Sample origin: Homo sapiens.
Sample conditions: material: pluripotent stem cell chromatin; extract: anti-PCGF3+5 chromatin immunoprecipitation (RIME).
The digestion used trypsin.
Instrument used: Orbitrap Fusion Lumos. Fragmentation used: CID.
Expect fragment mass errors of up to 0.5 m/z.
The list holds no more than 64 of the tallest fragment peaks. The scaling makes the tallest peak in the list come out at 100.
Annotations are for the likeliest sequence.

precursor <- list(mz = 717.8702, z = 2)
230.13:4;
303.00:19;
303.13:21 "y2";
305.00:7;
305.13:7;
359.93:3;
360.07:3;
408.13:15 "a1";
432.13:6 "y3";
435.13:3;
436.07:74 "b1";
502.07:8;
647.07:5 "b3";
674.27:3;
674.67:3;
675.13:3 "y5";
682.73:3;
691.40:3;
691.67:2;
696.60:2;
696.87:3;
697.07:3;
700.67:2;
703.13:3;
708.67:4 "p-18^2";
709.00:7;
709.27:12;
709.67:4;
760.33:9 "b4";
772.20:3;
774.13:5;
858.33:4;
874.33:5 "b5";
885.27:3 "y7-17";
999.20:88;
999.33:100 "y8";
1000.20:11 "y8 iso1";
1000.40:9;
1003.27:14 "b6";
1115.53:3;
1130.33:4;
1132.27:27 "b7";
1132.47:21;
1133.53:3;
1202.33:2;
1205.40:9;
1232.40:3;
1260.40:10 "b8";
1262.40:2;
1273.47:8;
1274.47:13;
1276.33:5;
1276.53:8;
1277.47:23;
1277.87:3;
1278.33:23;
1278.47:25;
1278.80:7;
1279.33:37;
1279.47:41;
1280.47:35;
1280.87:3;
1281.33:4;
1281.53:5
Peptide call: [TMTpro]-MPNLNEEQR - 0.99
Mods: a TMTpro tag on the N-terminus
Molecular formula: C53[13C]7H100N16[15N]2O20S
Precursor error: +0.1 ppm
Explained intensity: 38%
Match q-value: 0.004
Protein: Immunoglobulin G-binding protein A (spa, P38507)
Protein's organism: Staphylococcus aureus
Neutral mass: 1433.726 Da
Peptide ends: one end was not made by the enzyme